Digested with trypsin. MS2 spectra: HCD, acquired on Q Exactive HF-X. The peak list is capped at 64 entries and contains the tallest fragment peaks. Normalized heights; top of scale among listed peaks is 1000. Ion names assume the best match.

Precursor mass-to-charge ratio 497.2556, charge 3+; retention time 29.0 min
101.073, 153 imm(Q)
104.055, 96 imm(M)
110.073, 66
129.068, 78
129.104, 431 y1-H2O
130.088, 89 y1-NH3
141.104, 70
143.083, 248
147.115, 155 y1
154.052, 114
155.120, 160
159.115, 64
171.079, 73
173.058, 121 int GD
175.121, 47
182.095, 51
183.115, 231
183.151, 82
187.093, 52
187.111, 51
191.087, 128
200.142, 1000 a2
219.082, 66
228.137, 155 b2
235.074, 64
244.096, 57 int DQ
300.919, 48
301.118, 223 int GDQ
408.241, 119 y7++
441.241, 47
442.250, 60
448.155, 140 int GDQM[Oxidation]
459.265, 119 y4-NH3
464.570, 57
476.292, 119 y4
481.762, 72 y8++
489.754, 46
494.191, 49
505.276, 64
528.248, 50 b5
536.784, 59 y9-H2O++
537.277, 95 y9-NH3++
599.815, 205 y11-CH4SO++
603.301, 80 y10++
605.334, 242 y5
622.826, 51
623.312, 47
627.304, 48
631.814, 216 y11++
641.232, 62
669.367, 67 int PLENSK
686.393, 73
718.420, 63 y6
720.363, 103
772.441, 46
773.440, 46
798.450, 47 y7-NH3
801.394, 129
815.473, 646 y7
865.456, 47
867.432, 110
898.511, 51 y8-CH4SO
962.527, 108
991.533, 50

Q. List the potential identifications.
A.
#1 NLGDQM[Oxidation]PLENSKK	99%

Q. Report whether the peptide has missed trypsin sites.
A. Number missed: 1, directly after K12.

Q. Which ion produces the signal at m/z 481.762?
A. The peak at m/z 481.762 is assigned to y8++, which represents the last 8 residues (MPLENSKK), charge 2+.

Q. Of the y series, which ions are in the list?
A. y1, y4, y5, y6, y7, y8, y10 and y11.